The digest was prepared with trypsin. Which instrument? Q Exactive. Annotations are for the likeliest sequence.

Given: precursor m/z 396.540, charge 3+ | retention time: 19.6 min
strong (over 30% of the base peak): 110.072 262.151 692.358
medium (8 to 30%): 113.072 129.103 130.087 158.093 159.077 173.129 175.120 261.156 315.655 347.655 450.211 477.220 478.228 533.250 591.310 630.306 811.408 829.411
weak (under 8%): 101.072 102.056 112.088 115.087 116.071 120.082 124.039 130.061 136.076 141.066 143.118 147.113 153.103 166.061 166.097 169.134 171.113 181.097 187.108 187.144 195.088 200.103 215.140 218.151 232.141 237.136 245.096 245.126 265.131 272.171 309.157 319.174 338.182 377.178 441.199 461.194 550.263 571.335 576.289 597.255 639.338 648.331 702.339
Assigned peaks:
175.120: y1 +R
262.151: y2 +S
377.178: y3 +D
478.228: y4 +T
591.310: y5 +I
692.358: y6 +T
829.411: y7 +H
159.077: b2 +GT
158.093: y1-NH3
245.126: y2-NH3
461.194: y4-NH3
811.408: y7-H2O
141.066: b2-H2O
187.144: TI-CO internal
215.140: TI internal
237.136: VH internal
338.182: TVH internal
110.072: Imm-H
112.088: Imm-R-NH3
Interpretation: GTTVHTITDSR
How sure: high
Explained intensity: 56% | Cleavages seen: 8 of 10 | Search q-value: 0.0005 | Source protein: OmpA-like domain-containing protein (HMPREF9195_00885, A0AA87NSX2) | Residues: 627-637 | Precursor neutral mass: 1186.598 Da